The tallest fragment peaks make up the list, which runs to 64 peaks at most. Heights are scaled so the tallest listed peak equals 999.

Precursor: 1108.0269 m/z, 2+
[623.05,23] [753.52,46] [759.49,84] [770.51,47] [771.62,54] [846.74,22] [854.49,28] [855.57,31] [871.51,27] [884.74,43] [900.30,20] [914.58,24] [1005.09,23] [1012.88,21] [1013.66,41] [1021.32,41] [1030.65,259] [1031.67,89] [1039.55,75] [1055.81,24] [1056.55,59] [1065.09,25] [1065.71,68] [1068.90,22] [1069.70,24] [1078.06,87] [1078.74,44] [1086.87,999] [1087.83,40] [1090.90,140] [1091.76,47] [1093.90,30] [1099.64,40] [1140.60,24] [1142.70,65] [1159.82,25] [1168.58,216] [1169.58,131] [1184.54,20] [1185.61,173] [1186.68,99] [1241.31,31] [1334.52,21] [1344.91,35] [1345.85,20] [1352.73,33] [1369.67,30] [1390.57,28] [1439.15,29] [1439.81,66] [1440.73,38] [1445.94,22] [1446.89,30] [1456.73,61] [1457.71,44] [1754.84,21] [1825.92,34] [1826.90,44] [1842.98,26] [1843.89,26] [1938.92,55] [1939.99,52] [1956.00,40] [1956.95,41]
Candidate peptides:
1) [+43.0058]-MREYFTGQEPSSPSMALLK [85%]
Modified residues: carbamylation on the N-terminus
Monoisotopic mass: 2214.0449 Da
Error: -2.6 ppm
Explained intensity: 51%
Bond coverage: 8 of 18
From protein: Bacilliredoxin BrxA (brxA, P54170)
Annotated peaks: 753.52 b5-NH3; 759.49 y7; 770.51 b5; 854.49 b6-NH3; 871.51 b6; 1013.66 y10-NH3; 1030.65 y10; 1031.67 y10 M+1; 1039.55 b8-NH3; 1056.55 b8; 1142.70 y11-NH3; 1159.82 y11; 1168.58 b9-NH3; 1169.58 b9-NH3 M+1; 1185.61 b9; 1186.68 b9 M+1; 1344.91 y13; 1345.85 y13 M+1; 1352.73 b11-NH3; 1369.67 b11; 1439.81 b12-NH3; 1440.73 b12-NH3 M+1; 1445.94 y14; 1456.73 b12; 1457.71 b12 M+1; 1754.84 b15-NH3; 1825.92 b16-NH3; 1826.90 b16-NH3 M+1; 1842.98 b16; 1843.89 b16 M+1; 1938.92 b17-NH3; 1939.99 b17-NH3 M+1; 1956.00 b17; 1956.95 b17 M+1

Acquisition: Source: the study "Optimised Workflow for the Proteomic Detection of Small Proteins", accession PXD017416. The sample is from Bacillus subtilis subsp. subtilis str. 168. The sample: strain: 168 trp+; material: cells; extract: Lys-C digest; method: LTQ Orbitrap Elite, CID. Fragmentation | CID. Fragments were measured at unit resolution, so match them within 0.5 m/z.